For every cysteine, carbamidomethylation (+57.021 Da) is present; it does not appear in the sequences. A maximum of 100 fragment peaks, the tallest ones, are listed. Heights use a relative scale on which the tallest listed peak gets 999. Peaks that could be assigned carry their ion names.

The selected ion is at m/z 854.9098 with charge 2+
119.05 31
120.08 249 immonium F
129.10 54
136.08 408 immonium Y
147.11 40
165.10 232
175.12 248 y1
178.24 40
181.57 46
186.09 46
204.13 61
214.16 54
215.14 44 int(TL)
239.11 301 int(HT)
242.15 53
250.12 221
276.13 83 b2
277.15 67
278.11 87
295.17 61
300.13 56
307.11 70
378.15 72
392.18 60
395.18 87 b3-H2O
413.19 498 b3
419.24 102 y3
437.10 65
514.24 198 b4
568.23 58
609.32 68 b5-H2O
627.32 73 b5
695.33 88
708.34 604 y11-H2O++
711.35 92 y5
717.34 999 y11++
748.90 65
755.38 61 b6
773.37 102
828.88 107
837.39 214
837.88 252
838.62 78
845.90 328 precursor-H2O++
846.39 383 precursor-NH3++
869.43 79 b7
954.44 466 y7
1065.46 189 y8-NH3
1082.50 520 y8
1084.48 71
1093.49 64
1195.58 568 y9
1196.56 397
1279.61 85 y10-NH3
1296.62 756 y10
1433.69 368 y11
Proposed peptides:
- FQHTLQNEYELMR, probability 99%
PTMs: none
Chemical formula: C75H113N21O23S
Precursor error: +0.7 ppm
Share of listed intensity explained: 73%
Bond coverage: 9 of 12
Protein match: Retinoblastoma-associated protein (RB1, P06400)
Position in protein: 684-696
Neutral mass: 1707.805 Da

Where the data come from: The sample material stems from Homo sapiens. The sample: strain: K562; treatment: none (nuclear proteome); extract: nuclear extract, FASP digest; method: label-free, SAX fractionation; fraction: SAX pH 5. Fragmentation | HCD.